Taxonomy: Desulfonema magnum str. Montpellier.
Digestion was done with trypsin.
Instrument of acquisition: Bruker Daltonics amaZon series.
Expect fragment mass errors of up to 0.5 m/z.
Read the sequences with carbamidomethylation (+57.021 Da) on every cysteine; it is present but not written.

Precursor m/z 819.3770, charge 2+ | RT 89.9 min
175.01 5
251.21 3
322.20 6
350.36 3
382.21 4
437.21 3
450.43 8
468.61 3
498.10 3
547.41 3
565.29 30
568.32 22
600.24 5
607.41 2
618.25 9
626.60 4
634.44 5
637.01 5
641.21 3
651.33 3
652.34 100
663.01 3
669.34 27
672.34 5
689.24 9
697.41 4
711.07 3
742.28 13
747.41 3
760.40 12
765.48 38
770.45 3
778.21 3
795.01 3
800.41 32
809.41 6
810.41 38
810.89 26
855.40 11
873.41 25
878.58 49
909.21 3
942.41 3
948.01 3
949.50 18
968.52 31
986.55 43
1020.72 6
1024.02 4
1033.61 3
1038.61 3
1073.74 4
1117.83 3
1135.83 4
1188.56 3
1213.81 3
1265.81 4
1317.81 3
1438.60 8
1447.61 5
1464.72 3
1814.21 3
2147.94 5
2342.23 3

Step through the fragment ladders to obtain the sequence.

The 2+ precursor at m/z 819.3770 corresponds to a neutral mass of 1636.739 Da.

Beginning at water plus a proton (19.018), read the y ions from the C-terminus:
y1 175.01: +155.99 = R
y2 322.20: +147.19 = F
y3 450.43: +128.23 = K/Q
y4 565.29: +114.86 = D
y5 652.34: +87.05 = S
y6 765.48: +113.14 = L/I
y7 878.58: +113.10 = L/I
y8 949.50: +70.92 = A
y9 1020.72: +71.22 = A
Difference between MH+ and the last y ion: 617.03 = a gap, not read here

b ladder from the N-terminus, baseline proton = 1.007:
b? 618.25: +617.24 = a gap, not read here
b? 689.24: +70.99 = A
b? 760.40: +71.16 = A
b? 873.41: +113.01 = L/I
b? 986.55: +113.14 = L/I
b? 1073.74: +87.19 = S
b? 1188.56: +114.82 = D
End of the b ladder to MH+ - H2O: 431.18 = a gap, not read here

Partial sequence: [617.24 Da]AALLSD(K/Q)FR. Mass does not tell L from I, so L stands for either.

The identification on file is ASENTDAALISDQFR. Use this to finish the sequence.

617.24: ASENTD, 617.229 by calculation
The peptide's calculated mass is 1636.769 Da.

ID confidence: firm
Fragment assignments: y1+ at 175.01, y2+ at 322.20, y3+ at 450.43, y4-H2O+ at 547.41, y4+ at 565.29, y10++ at 568.32, b6-H2O+ at 600.24, b6+ at 618.25, y5-H2O+ at 634.44, y5+ at 652.34, b7-NH3+ at 672.34, b7+ at 689.24, b8-H2O+ at 742.28, y6-H2O+ at 747.41, b8+ at 760.40, y6+ at 765.48, parent-H2O++ at 810.41, b9-H2O+ at 855.40, b9+ at 873.41, y7+ at 878.58, y8+ at 949.50, b10-H2O+ at 968.52, b10+ at 986.55, y9+ at 1020.72, b11+ at 1073.74, b12+ at 1188.56